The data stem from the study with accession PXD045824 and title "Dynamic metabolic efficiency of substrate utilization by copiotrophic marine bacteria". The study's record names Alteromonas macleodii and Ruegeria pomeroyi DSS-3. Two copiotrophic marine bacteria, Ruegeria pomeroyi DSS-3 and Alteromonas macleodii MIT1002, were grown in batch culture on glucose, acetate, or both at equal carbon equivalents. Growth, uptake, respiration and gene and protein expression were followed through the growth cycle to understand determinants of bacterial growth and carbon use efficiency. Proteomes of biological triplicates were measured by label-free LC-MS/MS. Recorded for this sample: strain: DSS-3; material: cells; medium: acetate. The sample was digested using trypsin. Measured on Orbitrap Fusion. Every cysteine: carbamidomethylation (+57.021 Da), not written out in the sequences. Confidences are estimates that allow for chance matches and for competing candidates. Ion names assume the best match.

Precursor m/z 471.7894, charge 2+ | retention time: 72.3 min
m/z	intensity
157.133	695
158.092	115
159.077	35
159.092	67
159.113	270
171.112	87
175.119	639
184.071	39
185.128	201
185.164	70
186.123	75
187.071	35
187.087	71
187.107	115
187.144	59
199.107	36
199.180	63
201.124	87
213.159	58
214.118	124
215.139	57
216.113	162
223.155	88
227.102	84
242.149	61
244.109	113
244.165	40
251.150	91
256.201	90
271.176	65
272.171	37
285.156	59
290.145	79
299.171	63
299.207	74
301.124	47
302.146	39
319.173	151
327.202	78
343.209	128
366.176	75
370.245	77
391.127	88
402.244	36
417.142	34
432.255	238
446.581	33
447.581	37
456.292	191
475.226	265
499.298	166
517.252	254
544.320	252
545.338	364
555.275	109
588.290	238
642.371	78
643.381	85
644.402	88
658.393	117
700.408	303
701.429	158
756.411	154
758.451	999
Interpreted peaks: 157.133 a2, 158.092 y1-NH3, 171.112 int LG, 175.119 y1, 185.128 b2, 185.164 int VI-CO, 213.159 int VI, 214.118 int GGV, 242.149 b3, 271.176 a4, 299.171 b4, 302.146 y3-NH3, 319.173 y3, 327.202 int LGGV, 432.255 y4, 545.338 y5, 644.402 y6, 701.429 y7, 758.451 y8
Proposed peptides: {"ALGGVIIGSR": "99%"}
Modified residues: none
Elemental formula: C41H75N13O12
Mass error: -1.7 ppm
Backbone bonds with an ion: 7 of 9
Observed mass: 941.564 Da